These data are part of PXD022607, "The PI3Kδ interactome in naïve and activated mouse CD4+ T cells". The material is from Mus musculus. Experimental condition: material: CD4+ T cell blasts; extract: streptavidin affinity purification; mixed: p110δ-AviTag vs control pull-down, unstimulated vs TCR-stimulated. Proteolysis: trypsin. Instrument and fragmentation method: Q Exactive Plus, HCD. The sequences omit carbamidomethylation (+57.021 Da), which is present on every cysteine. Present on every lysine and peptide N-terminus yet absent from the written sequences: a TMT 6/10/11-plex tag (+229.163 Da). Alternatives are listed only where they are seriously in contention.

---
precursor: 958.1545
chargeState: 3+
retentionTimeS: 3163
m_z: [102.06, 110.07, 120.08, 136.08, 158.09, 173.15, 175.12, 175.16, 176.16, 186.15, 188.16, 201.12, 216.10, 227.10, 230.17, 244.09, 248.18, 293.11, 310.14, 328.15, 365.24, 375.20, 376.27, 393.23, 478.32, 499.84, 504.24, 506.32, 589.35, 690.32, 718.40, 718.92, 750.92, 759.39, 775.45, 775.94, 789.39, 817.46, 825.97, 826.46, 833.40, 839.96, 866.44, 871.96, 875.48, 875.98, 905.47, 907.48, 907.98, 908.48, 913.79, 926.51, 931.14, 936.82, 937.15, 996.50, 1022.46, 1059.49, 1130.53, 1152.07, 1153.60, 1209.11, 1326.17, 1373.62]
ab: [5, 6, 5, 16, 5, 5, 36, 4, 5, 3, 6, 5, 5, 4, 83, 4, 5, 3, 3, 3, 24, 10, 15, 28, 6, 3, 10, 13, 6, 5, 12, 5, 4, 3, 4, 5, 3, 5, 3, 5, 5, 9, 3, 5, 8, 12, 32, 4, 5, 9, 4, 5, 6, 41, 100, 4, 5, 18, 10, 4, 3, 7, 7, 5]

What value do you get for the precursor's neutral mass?
2871.442 Da = 3 × (m/z − 1.00728).

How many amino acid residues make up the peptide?
20 residues long.

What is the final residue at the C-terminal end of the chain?
Residue: arginine (R).

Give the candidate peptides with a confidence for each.
YLM(ox)EVNFKNEAPETVEEAER (fairly high)

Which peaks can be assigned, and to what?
{"Imm-E": 102.06, "Imm-F": 120.08, "Imm-Y": 136.08, "y(1)-NH3": 158.09, "y(1)": 175.12, "cleaved tag": 230.17, "int(PET-H2O)": 310.14, "int(PET)": 328.15, "a(1)": 365.24, "y(3)": 375.20, "b(1)": 393.23, "a(2)": 478.32, "y(4)": 504.24, "b(2)": 506.32, "b(3)-CH4SO": 589.35, "b(4)-CH4SO": 718.40, "b(5)-CH4SO": 817.46, "y(7)": 833.40, "b(10)^2": 871.96, "b(11)^2": 907.48, "b(11)^2 iso1": 907.98, "b(11)^2 iso2": 908.48, "p-CH4SO^3": 936.82, "p-CH4SO^3 iso1": 937.15, "y(15)^2": 996.50, "y(9)": 1059.49, "y(10)": 1130.53, "y(12)": 1373.62}

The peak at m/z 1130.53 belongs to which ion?
Identity of m/z 1130.53: y(10) - the last 10 residues (APETVEEAER), charge 1+.

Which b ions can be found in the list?
b1, b2, b10 and b11.